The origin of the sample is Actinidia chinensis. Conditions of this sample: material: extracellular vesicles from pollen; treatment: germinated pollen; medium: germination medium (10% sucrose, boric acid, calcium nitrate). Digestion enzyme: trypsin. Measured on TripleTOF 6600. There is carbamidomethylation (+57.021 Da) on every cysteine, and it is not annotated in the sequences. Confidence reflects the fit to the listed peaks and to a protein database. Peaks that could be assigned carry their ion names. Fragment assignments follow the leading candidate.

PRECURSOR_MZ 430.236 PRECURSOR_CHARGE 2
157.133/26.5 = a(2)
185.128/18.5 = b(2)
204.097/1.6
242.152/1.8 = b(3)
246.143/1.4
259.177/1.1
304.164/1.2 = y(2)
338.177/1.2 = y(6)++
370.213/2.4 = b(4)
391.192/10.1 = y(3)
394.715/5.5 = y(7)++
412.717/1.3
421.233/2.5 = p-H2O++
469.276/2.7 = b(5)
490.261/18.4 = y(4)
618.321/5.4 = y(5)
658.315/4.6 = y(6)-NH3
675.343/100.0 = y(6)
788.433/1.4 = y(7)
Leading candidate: ALGQVSER
Certainty: 0.99
PTMs: none; Molecular formula: C35H62N12O13; Monoisotopic mass: 858.4559 Da; Backbone bonds with an ion: 6 of 7; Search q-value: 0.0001; Order taken from the database: E7-R8